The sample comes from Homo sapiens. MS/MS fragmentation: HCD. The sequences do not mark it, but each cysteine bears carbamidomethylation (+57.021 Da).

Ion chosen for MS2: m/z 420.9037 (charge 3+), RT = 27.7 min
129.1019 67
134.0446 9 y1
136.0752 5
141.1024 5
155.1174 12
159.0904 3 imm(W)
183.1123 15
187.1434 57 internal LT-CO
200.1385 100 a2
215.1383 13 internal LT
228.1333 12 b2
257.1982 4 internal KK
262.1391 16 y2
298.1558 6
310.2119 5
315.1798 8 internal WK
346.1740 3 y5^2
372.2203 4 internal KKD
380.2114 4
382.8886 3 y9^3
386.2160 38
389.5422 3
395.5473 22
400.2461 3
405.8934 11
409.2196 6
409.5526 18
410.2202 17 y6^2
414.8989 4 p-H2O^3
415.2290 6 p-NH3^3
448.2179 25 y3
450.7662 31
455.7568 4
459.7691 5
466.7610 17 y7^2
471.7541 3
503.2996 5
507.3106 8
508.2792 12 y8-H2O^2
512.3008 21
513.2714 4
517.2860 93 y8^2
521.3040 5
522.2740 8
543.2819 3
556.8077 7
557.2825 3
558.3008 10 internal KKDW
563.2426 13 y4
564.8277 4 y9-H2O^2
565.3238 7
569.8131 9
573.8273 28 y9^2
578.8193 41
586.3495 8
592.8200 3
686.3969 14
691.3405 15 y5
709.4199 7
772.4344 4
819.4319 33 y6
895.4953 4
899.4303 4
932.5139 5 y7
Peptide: NLTIKKDWKD (confident, 99%)
Modified residues: none | Chemical formula: C57H93N15O17 | Error: +1.5 ppm | Intensity explained: 54% | Cleavages seen: 9 of 9 | Order taken from the database: none